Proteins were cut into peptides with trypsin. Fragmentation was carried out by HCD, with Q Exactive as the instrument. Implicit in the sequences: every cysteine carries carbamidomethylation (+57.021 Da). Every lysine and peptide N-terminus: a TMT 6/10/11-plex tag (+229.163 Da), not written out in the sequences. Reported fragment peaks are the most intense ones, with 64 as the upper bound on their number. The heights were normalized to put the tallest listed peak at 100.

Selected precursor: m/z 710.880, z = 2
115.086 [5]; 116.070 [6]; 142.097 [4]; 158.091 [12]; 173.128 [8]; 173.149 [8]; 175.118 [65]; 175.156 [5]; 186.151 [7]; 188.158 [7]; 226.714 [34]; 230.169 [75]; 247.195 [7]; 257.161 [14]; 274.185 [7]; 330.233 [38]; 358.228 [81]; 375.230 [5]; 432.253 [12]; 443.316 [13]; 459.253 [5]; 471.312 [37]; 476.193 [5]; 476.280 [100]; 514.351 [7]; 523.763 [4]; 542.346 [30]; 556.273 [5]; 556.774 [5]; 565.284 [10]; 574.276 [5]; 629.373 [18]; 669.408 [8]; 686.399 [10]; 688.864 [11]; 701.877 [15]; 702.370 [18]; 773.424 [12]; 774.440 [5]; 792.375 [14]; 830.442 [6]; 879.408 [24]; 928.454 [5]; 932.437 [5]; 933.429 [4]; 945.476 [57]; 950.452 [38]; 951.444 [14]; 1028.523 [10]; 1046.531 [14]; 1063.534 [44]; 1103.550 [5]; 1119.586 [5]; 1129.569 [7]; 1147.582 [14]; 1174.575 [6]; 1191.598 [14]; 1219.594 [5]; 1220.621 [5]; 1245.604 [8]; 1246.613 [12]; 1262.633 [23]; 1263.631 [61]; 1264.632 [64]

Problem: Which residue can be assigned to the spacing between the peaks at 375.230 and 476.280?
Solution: The distance between the peaks is 101.050, which fits the residue mass of threonine (T), 101.048.

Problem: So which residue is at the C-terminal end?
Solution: It is arginine (R).

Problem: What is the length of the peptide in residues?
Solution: The peptide is 12 residues long.

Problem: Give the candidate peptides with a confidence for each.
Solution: QLASGSGDTTVR
Estimated confidence: 0.99

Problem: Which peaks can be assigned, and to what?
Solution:
- y1, 175.12
- y2, 274.19
- y3, 375.23
- y4, 476.28
- y8, 792.38
- y9, 879.41
- y10, 950.45
- y11, 1063.53
- b1, 358.23
- b2, 471.31
- b3, 542.35
- b4, 629.37
- b5, 686.40
- b6, 773.42
- b7, 830.44
- b8, 945.48
- b9, 1046.53
- b10, 1147.58
- b11, 1246.61
- y1-NH3, 158.09
- y2-NH3, 257.16
- y4-NH3, 459.25
- y5-NH3, 574.28
- y10-H2O, 932.44
- y10-NH3, 933.43
- y11-NH3²⁺, 523.76
- b8-NH3, 928.45
- b9-H2O, 1028.52
- b10-H2O, 1129.57
- a1, 330.23
- a2, 443.32
- a3, 514.35
- a10, 1119.59
- p-H2O²⁺, 701.88
- p-NH3²⁺, 702.37
- cleaved tag, 230.17
- b6+i, 774.44
- y10+i, 951.44